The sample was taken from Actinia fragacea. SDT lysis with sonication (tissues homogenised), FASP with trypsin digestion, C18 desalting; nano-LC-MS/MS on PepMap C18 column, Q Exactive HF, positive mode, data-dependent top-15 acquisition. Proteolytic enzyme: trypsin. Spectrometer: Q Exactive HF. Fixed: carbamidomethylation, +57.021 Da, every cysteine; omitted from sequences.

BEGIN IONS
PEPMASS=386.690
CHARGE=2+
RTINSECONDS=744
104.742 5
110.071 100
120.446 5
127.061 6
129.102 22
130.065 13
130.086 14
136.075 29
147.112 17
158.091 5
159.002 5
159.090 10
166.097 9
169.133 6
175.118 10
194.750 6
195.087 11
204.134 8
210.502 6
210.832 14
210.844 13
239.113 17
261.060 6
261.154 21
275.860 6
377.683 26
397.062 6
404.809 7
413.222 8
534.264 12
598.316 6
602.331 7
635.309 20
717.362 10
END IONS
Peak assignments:
147.112 → y1
204.134 → y2
261.154 → y3
534.264 → y5
635.309 → y6
239.113 → b2
129.102 → y1-H2O
130.086 → y1-NH3
377.683 → precursor-H2O(2+)
110.071 → immonium H
159.090 → immonium W
Best candidate: HTSWGGK
Match probability: 0.98
Backbone bonds with an ion: 5 of 6
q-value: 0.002
Source protein: Natterin-4-like (LOC116306141, A0A6P8IY19)
Termini: one end was not made by the enzyme
Order not shown by the fragments: S3-W4